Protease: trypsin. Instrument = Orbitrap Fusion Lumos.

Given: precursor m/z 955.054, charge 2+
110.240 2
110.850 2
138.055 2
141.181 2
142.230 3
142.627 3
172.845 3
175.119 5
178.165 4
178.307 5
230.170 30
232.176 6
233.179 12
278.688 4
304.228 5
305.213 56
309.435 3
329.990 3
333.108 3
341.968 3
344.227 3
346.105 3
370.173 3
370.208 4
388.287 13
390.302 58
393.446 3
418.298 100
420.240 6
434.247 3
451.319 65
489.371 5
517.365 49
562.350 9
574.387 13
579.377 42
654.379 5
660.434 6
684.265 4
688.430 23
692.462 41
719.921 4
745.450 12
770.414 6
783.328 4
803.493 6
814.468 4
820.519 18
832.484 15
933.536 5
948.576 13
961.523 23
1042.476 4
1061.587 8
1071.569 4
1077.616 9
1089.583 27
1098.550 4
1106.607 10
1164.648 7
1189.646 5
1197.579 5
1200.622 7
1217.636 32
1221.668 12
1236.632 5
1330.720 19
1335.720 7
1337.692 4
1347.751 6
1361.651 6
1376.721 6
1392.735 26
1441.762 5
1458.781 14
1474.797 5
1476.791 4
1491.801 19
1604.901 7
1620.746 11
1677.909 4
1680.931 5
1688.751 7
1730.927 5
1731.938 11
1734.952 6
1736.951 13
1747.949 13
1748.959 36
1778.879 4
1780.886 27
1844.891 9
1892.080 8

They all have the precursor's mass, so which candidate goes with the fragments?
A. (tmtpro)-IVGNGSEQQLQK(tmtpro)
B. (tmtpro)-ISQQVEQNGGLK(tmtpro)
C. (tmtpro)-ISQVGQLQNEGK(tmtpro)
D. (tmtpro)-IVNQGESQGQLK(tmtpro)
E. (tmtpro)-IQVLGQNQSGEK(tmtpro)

A, peptide (tmtpro)-IVGNGSEQQLQK(tmtpro).

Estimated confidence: secure
Peaks accounted for: 305.213 -> tag ion; 370.208 -> internal-QQL; 390.302 -> a1; 418.298 -> b1; 451.319 -> y1; 489.371 -> a2; 517.365 -> b2; 562.350 -> y2-NH3; 574.387 -> b3; 579.377 -> y2; 660.434 -> a4; 688.430 -> b4; 692.462 -> y3; 745.450 -> b5; 803.493 -> y4-NH3; 814.468 -> b6-H2O; 820.519 -> y4; 832.484 -> b6; 933.536 -> a7; 948.576 -> y5; 961.523 -> b7; 1061.587 -> a8; 1071.569 -> b8-H2O; 1077.616 -> y6; 1089.583 -> b8; 1164.648 -> y7; 1189.646 -> a9; 1200.622 -> b9-NH3; 1217.636 -> b9; 1221.668 -> y8; 1330.720 -> b10; 1335.720 -> y9; 1392.735 -> y10; 1441.762 -> b11-NH3; 1458.781 -> b11; 1491.801 -> y11